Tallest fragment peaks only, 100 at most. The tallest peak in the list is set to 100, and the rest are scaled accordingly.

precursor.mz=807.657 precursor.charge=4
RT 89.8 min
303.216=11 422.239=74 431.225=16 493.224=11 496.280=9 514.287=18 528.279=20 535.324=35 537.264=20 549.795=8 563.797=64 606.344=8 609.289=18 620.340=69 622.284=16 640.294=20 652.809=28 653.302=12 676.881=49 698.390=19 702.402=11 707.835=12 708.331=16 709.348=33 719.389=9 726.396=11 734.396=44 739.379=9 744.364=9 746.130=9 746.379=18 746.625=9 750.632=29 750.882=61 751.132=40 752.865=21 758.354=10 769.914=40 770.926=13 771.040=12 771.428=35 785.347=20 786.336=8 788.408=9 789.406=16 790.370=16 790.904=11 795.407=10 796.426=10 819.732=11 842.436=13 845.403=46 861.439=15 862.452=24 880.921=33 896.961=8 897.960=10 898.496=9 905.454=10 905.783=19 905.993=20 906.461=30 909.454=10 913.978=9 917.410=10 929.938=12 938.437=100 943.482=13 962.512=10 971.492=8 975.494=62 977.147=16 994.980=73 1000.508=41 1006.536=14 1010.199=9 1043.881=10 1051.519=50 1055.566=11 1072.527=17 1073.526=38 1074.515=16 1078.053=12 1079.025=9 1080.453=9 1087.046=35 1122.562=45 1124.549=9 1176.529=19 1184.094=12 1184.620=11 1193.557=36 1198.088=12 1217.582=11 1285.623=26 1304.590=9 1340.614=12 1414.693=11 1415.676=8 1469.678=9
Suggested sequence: VEATIKEFHALLDAANSLSGSPDLSNEDRK
How sure: 99%
Lower-ranked matches: none
PTMs: none
Monoisotopic mass: 3226.6106 Da
Bonds covered: 16 of 29
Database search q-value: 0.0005
Measured neutral mass: 3226.599 Da
Order not fixed by the main ion series: V1-E2, A3-I5, K6-E7, F8-H9, A15-N16, G20-S21, P22-D23, L24-D28, R29-K30
Labelled peaks: y2+ at 303.216 | y7+ at 861.439 | y7++ at 431.225 | y9+ at 1073.526 | y9++ at 537.264 | y11+ at 1217.582 | y11++ at 609.289 | y12++ at 652.809 | y13++ at 709.348 | y14++ at 752.865 | y16++ at 845.403 | y17++ at 880.921 | y18++ at 938.437 | y19++ at 994.980 | y20++ at 1051.519 | y21++ at 1087.046 | y23+++ at 819.732 | y25+++ at 905.454 | y28+++ at 1000.508 | y28++++ at 750.632 | b5+ at 514.287 | b7+ at 771.428 | b9++ at 528.279 | b10++ at 563.797 | b11++ at 620.340 | b12++ at 676.881 | b13++ at 734.396 | b14++ at 769.914 | b16++ at 862.452 | b18++ at 962.512 | b21++ at 1078.053 | b23++ at 1184.094 | b5-H2O+ at 496.280 | b15-H2O++ at 796.426 | b17-H2O++ at 896.961 | y28++++ isotope at 750.882 | y28++++ 2nd isotope at 751.132 | y25+++ isotope at 905.783

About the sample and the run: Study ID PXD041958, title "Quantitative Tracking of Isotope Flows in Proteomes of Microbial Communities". The sample: organism: acid mine drainage microbial community; material: biofilm; time: time point 0; setting: laboratory bioreactor, 40 °C, aerobic. Proteolytic enzyme: trypsin. The measurements used LTQ Orbitrap Velos as the mass spectrometer and CID for fragmentation.